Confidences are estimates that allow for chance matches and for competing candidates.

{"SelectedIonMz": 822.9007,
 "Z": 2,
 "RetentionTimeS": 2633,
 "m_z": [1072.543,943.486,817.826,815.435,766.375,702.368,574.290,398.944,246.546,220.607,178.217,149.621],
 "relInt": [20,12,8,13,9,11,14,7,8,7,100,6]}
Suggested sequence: SNEK[+114.0429]EQLQGLNDR
Estimated confidence: very likely
Mods: a diglycine remnant of ubiquitin on K4
Chemical formula: C65H109N23O27
Monoisotopic mass: 1643.7863 Da
Error: +0.3 ppm
Matched intensity: 27%
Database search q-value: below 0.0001
Taxon: Homo sapiens
Residues the ladder does not order: S1-K4, L7-Q8, G9-R13
Peak annotations: 574.290 = y5+; 815.435 = y7+; 943.486 = y8+; 1072.543 = y9+

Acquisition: The sample derives from Homo sapiens. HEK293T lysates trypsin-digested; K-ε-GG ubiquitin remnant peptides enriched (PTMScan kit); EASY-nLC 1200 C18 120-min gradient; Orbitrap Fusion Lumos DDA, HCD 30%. Sample conditions: strain: HEK293T; material: cells; genotype: mysterin RING finger mutant (H4014N) overexpression; extract: K-ε-GG ubiquitin remnant peptide enrichment. Proteolysis: trypsin. For these measurements the instrument was Orbitrap Fusion Lumos and fragmentation was done by HCD.